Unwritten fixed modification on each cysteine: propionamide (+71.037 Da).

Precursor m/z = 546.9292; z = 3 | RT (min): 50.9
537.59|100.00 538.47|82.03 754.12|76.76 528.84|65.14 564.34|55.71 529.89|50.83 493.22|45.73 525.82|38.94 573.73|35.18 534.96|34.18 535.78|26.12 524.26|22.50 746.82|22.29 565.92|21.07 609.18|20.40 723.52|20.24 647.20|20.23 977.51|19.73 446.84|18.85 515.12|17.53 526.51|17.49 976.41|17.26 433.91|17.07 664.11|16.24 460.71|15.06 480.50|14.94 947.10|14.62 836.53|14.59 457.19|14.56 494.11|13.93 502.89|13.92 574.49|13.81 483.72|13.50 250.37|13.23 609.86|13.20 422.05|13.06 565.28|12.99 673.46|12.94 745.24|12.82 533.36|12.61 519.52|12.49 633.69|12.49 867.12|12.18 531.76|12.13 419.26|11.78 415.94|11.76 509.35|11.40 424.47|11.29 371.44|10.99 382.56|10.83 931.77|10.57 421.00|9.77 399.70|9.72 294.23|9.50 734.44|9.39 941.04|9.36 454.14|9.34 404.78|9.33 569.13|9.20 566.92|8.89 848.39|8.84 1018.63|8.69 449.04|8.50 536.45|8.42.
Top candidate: KQENFAEEVAAQM(ox)K, 99%
Calculated mass: 1637.7719 Da
Matched intensity: 22%
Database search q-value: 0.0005
Source protein: Elongation factor Ts (tsf, A0A2A5TA19)
Location: 200-213
Measured neutral mass: 1637.766 Da
Order taken from the database: K1-F5, A6-E7, M13-K14
Matched peaks: y2 (294.23) | y3 (422.05) | b7++ (424.47) | y4 (493.22) | y4 M+1 (494.11) | y5 (564.34) | y5 M+1 (565.28) | b10++ (573.73) | b11++ (609.18) | b5 (647.20) | b12++ (673.46) | b13++ or y13-H2O++ (746.82) | b8 (976.41)

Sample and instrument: This sample is of Eubacterium maltosivorans origin. Sample conditions: material: cells; time: late exponential phase. Proteins were proteolysed with trypsin. Spectra were acquired by CID fragmentation; the instrument was LTQ Orbitrap. The fragment scans are low resolution (about ±0.5 m/z).